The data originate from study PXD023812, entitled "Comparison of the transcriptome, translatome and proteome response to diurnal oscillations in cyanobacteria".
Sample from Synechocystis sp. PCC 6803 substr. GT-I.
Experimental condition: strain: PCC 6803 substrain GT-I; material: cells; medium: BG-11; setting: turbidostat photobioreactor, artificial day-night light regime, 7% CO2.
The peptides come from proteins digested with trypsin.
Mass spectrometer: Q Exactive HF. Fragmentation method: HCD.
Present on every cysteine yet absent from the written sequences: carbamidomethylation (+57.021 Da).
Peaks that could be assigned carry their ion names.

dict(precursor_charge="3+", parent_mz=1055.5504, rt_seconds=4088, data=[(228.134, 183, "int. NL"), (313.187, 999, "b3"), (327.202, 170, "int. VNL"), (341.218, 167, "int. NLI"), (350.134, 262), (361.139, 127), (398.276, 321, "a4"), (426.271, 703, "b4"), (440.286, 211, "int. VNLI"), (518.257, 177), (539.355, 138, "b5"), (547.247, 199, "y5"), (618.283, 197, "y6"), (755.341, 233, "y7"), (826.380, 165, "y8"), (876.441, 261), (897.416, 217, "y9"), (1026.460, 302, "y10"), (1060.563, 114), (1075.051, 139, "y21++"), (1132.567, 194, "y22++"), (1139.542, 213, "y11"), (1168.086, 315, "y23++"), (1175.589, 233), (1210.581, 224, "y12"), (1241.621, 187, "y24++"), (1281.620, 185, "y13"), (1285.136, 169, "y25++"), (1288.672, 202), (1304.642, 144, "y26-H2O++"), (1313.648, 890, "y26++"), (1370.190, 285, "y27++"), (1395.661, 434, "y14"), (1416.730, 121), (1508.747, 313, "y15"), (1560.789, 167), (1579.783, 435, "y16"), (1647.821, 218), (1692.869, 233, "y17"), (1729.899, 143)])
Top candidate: VVNLIGSFADQTNLLALNAAIEAAHAGEEGR (99%)
Modified residues: none
Chemical formula: C137H222N40O46
Theoretical neutral mass: 3163.6262 Da
Precursor mass error: +1.0 ppm
Protein: Putative methyl-accepting chemotaxis protein sll0041 (sll0041, Q55445)
Organism: Synechocystis sp.
Precursor neutral mass: 3163.629 Da
Probable second peptide in the scan: GEYLSGSQLDALSATVAEGNK, charge 2, m/z 1055.52; its peaks: 350.134 b3; 518.257 y5; 876.441 y9; 1060.563 y11; 1175.589 y12; 1288.672 y13; 1416.730 y14; 1560.789 y16; 1647.821 y17